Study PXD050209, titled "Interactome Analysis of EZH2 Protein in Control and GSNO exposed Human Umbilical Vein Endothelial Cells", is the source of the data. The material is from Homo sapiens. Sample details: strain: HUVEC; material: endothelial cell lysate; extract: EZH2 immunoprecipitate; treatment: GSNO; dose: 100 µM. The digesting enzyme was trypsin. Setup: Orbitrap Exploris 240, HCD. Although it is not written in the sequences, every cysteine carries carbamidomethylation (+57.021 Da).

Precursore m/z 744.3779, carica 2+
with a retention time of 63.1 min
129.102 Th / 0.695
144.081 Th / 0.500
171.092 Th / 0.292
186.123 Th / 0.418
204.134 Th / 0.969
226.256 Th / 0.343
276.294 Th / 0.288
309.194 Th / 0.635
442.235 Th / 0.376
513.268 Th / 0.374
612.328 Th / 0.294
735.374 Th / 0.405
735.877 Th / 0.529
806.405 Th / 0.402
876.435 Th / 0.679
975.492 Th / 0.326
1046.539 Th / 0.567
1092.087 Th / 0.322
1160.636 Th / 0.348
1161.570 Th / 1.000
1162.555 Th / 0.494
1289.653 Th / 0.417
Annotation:
ion	m/z
y2	204.134
y8	876.435
y9	975.492
y10	1046.539
y11	1161.570
y12	1289.653
b4	442.235
b5	513.268
b6	612.328
y1-H2O	129.102
y2-H2O	186.123
b3-H2O	309.194
precursor-H2O^2	735.374
precursor-NH3^2	735.877
First choice: (fo)-LGKDAVEDLESVGK
Confidence: 0.40
Lower-ranked matches: another sequence or form (0.60)
Observed mass: 1486.741 Da